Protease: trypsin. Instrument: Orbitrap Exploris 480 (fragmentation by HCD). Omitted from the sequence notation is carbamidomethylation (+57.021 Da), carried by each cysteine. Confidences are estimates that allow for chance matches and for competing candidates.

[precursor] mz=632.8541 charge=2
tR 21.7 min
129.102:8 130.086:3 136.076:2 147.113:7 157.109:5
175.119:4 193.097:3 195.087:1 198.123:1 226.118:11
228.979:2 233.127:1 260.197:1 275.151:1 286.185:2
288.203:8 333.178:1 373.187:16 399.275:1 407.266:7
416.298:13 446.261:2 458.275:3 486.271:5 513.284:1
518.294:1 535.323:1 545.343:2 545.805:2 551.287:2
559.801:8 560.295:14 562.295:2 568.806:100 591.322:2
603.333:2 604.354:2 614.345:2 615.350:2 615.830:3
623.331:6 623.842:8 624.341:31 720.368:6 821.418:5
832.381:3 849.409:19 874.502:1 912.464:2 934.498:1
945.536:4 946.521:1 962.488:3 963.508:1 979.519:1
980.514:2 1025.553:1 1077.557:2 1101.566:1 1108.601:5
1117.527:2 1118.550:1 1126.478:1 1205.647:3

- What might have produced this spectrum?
  RYASIEEIRK, 0.99

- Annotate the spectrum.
  precursor-NH3^2 at 624.341 | b7 at 849.409 | y3 at 416.298 | y1-H2O at 129.102 | b9^2 at 559.801 | y1 at 147.113 | b6 at 720.368 | a7 at 821.418 | y9 at 1108.601 | y8 at 945.536 | b8 at 962.488 | b7-NH3 at 832.381 | y1-NH3 at 130.086 | y4 at 545.343 | immonium Y at 136.076 | y2-NH3 at 286.185 | b9-NH3^2 at 551.287 | b5 at 591.322 | y7 at 874.502 | b9-NH3 at 1101.566 | a8 at 934.498 | y3-NH3 at 399.275

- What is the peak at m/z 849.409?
  The peak at m/z 849.409 belongs to b7, i.e. the first 7 residues (RYASIEE), charge 1+.

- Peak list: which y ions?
  y1, y3, y4, y7, y8 and y9.

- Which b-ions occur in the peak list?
  b5, b6, b7, b8 and b9.